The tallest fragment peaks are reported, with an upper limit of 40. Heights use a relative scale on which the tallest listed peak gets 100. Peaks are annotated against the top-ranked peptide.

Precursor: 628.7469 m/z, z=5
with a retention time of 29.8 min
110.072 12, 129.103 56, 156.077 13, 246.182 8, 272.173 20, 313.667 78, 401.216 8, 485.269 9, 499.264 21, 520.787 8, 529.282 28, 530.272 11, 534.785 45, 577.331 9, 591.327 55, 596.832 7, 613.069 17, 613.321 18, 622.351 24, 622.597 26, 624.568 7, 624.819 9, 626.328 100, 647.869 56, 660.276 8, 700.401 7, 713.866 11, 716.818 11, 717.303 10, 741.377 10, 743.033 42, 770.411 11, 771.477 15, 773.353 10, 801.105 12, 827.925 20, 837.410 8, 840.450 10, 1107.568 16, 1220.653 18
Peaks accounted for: 272.173 (y2); 401.216 (y3); 626.328 (y5); 313.667 (y5++); 520.787 (y9++); 577.331 (y10++); 499.264 (b8++); 534.785 (b9++); 591.327 (b10++); 647.869 (b11++); 801.105 (b22+++); 110.072 (imm(H))
Best hit: RKEDAIFHALLPGGSEHKLLMGIPQEPR
Certainty: 90%
Chemical formula: C140H227N41O39S
Precursor error: +7.0 ppm
Source protein: Anhydromevalonate phosphate decarboxylase (MMP1288, Q6LXR1)
Position in protein: 263-290
Species: Methanococcus maripaludis
Neutral mass: 3138.698 Da
Order not shown by the fragments: R1-H8, P12-K18, L20-G22, P24-Q25, P27-R28

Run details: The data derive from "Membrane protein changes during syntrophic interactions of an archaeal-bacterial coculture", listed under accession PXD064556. Species in the dataset: Nitratidesulfovibrio vulgaris str. Hildenborough and Methanococcus maripaludis S2. Recorded for this sample: treatment: monoculture; material: whole cells; medium: CCMA medium, anaerobic, 37 °C; time: stationary phase. Enzyme: trypsin. Recorded with HCD fragmentation (instrument: Orbitrap Exploris 480).